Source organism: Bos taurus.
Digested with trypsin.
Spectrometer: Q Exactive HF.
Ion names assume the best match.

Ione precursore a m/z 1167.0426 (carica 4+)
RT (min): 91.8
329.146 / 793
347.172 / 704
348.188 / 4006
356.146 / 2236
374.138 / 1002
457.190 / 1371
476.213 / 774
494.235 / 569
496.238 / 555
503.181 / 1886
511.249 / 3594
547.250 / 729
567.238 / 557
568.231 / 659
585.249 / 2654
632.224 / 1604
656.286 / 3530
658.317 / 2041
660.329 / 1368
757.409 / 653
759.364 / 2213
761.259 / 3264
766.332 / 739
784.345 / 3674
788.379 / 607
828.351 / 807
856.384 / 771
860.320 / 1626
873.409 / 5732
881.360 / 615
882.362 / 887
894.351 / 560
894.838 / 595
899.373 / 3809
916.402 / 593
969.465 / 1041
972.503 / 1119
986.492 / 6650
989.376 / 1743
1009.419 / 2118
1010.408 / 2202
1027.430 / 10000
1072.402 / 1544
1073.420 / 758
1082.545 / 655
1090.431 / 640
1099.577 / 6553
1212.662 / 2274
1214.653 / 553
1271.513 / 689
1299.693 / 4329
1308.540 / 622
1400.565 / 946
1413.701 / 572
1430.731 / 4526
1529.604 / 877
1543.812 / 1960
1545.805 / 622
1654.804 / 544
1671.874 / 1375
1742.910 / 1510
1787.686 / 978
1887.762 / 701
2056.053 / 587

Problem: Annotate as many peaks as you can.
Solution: [(348.188, "y3"), (511.249, "y4"), (658.317, "y5"), (759.364, "y6"), (873.409, "y7"), (986.492, "y8"), (1099.577, "y9"), (1212.662, "y10"), (1299.693, "y11"), (1430.731, "y12"), (1543.812, "y13"), (1671.874, "y14"), (1742.910, "y15"), (356.146, "b3"), (457.190, "b4"), (585.249, "b5"), (656.286, "b6"), (784.345, "b7"), (899.373, "b8"), (1027.430, "b9"), (1271.513, "b11"), (1400.565, "b12"), (1529.604, "b13"), (1787.686, "b15"), (856.384, "y7-NH3"), (969.465, "y8-NH3"), (1082.545, "y9-NH3"), (1413.701, "y12-NH3"), (567.238, "b5-H2O"), (766.332, "b7-H2O"), (881.360, "b8-H2O"), (1009.419, "b9-H2O"), (1010.408, "b9-NH3"), (329.146, "internal QAE"), (347.172, "internal AFQ"), (374.138, "internal PM(ox)E"), (476.213, "internal FQAE"), (494.235, "internal FAFQ"), (503.181, "internal PM(ox)EE"), (632.224, "internal PM(ox)EEE"), (761.259, "internal PM(ox)EEEE")]

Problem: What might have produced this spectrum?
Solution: PEETQAQDQPM(ox)EEEEVETFAFQAEIAQLMSLIINTFYSNK 0.99

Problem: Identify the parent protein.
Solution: Heat shock protein HSP 90-alpha (HSP90AA1, Q76LV2), residues 2 to 41 (other genes whose proteins hold it: 1).